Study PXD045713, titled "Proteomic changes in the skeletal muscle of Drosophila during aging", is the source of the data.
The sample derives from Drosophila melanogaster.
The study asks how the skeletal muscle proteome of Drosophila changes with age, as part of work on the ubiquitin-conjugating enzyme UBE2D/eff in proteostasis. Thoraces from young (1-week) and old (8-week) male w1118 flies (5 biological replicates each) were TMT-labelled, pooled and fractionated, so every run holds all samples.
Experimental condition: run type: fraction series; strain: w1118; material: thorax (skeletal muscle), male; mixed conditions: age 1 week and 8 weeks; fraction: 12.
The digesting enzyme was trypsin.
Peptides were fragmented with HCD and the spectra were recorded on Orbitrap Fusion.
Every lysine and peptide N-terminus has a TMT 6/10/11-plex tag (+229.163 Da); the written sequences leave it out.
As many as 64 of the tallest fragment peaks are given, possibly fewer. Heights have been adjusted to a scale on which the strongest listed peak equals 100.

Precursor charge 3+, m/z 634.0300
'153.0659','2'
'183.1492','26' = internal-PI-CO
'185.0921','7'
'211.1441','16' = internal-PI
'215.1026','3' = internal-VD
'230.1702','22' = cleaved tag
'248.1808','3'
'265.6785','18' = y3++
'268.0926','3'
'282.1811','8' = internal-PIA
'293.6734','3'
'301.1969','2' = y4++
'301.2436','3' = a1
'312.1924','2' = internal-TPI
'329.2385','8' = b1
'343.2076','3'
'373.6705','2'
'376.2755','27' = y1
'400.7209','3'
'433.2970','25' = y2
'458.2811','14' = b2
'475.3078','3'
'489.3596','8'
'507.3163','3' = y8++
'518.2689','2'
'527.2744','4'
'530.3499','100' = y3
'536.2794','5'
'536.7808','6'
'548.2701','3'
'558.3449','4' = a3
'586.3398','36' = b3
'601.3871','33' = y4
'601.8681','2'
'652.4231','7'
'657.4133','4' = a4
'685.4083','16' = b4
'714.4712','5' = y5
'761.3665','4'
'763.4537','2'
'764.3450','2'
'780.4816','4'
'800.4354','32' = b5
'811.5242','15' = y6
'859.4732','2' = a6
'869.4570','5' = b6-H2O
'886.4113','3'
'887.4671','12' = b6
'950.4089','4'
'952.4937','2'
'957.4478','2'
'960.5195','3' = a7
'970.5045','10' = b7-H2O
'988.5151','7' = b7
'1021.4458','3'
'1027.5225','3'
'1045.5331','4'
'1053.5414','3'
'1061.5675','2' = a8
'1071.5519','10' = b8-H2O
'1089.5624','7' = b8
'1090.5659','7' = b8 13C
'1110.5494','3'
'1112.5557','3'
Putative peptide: VEQVDSTTPIAPGK (confidence 99%)
Calculated mass: 1899.0719 Da; Bond coverage: 13 of 13; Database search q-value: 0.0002; Neutral mass: 1899.068 Da; Order not fixed by the main ion series: none